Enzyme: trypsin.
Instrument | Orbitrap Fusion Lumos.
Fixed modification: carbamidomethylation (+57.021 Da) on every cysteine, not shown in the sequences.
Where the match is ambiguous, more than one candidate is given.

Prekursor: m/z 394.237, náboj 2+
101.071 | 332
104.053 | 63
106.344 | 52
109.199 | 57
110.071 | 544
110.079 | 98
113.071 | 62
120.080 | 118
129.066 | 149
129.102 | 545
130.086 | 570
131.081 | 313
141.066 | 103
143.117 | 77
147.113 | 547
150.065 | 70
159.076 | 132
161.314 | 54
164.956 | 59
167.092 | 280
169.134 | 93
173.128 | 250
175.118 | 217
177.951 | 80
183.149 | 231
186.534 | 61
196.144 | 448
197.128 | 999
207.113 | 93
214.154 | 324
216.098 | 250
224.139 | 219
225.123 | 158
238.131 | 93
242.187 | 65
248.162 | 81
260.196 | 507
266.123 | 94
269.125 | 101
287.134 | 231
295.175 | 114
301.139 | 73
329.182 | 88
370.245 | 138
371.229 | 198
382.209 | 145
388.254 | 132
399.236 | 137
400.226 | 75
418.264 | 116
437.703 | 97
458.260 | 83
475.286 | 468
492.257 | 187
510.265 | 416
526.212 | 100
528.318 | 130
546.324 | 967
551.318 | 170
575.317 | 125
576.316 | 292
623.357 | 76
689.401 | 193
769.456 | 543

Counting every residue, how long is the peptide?
7 residues in total.

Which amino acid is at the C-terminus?
That is lysine (K).

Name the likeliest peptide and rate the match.
QLASQLK (99%)

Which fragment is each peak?
a1 at 101.07, y1-H2O at 129.10, y1-NH3 at 130.09, y1 at 147.11, a2 at 214.15, b2-H2O at 224.14, b2-NH3 at 225.12, y2-H2O at 242.19, y2 at 260.20, internal ASQ-H2O at 269.13, internal ASQ at 287.13, b3-H2O at 295.18, internal SQL at 329.18, y3-H2O at 370.25, y3-NH3 at 371.23, b4-H2O at 382.21, y3 at 388.25, y4-NH3 at 458.26, y4 at 475.29, b5-H2O at 510.27, y5-H2O at 528.32, y5 at 546.32, b6-H2O at 623.36